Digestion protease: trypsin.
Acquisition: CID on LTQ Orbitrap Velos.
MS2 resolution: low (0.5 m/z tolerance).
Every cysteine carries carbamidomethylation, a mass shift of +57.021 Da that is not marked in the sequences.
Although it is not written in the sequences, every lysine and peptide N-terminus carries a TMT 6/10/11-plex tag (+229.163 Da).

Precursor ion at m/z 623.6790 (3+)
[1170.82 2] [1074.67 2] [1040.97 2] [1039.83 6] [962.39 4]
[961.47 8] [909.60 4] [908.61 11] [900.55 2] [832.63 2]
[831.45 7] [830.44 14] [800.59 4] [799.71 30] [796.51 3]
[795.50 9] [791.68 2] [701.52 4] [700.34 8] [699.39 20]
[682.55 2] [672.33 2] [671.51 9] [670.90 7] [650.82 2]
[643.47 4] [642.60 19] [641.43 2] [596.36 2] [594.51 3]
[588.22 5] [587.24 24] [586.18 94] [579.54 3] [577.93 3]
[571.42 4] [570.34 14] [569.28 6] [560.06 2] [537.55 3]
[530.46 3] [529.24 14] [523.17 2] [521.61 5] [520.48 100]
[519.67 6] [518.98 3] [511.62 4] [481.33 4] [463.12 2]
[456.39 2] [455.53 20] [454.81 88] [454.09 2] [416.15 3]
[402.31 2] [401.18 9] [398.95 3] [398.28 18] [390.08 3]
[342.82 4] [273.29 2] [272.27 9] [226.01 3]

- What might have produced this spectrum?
  1. LINPQLMMLGQEPR (confidence 99%)

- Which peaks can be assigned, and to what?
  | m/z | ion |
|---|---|
| 272.27 | y2 |
| 398.28 | b5++ |
| 401.18 | y3 |
| 402.31 | y3 isotope |
| 454.81 | b6++ |
| 481.33 | y8++ |
| 520.48 | b7++ |
| 529.24 | y4 |
| 569.28 | y5-NH3 |
| 570.34 | b3 |
| 571.42 | b3 isotope |
| 586.18 | y5 or b8++ |
| 642.60 | b9++ |
| 670.90 | b10++ |
| 699.39 | y6 |
| 700.34 | y6 isotope |
| 795.50 | b5 |
| 796.51 | b5 isotope |
| 799.71 | b12++ |
| 830.44 | y7 |
| 831.45 | y7 isotope |
| 908.61 | b6 |
| 909.60 | b6 isotope |
| 961.47 | y8 |
| 962.39 | y8 isotope |
| 1074.67 | y9 |